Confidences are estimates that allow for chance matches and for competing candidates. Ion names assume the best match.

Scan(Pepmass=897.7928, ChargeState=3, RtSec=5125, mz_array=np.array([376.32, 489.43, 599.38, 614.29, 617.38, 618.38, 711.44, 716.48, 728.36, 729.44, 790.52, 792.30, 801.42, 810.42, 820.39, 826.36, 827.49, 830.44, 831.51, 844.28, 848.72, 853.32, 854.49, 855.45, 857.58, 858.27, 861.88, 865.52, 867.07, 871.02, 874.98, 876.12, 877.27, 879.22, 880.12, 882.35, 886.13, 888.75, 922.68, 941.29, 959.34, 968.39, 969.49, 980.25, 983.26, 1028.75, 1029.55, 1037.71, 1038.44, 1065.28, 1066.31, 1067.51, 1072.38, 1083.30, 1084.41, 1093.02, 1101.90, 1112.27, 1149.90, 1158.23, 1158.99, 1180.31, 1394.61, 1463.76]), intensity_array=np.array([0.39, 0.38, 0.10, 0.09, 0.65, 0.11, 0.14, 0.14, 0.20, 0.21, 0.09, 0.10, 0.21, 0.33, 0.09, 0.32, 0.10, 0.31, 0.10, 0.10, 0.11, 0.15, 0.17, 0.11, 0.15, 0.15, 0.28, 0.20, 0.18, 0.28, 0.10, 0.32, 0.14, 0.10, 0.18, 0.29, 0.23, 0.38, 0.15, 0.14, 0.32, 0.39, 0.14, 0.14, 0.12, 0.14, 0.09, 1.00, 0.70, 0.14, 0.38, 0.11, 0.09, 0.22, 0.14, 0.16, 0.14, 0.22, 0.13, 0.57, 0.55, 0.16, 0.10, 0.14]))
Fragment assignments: 376.32 is y1+ +K[+229.1629]; 489.43 is y2+ +L; 617.38 is y3+ +Q; 716.48 is y4+ +V; 830.44 is y5+ +N; 959.34 is y6+ +E; 1072.38 is y7+ +L; 790.52 is y12++; 941.29 is y15++ +ATE; 1066.31 is y18++ +GPP; 882.35 is b8+; 983.26 is b9+ +T; 810.42 is b15++; 867.07 is b16++ +L; 1101.90 is b20++; 1158.23 is b21++ +L; 801.42 is b15-H2O++; 1093.02 is b20-H2O++; 599.38 is y3-H2O+ or b5-H2O+; 1037.71 is b19++ or y17++; 618.38 is y3+ isotope; 831.51 is y5+ isotope
Putative peptide: [+229.1629]-DAGSGPPATEGSM[+15.9949]DTLENVQLK[+229.1629] [0.99]
Modifications: a TMT 6/10/11-plex tag on the N-terminus, oxidation on M13 and a TMT 6/10/11-plex tag on K22 | Molecular formula: C107[13C]8H189N27[15N]2O42S | Precursor mass error: +3.4 ppm | Share of listed intensity explained: 43% | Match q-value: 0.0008 | Protein match: Testis-specific Y-encoded-like protein 5 (TSPYL5, Q86VY4) | Order not shown by the fragments: D1-S4, G5-P7, G11-T15

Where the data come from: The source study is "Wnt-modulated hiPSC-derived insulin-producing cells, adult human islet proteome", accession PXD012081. The sample is from Homo sapiens. Conditions of this sample: run type: fraction series; material: hiPSC-derived pancreatic endocrine cells and adult pancreatic islets (mixed in TMT pool); extract: basic pH reversed-phase peptide fraction. The proteins were cleaved with trypsin. Recorded with CID fragmentation (instrument: Orbitrap Fusion). Low-resolution MS/MS; allow 0.5 m/z on fragment masses.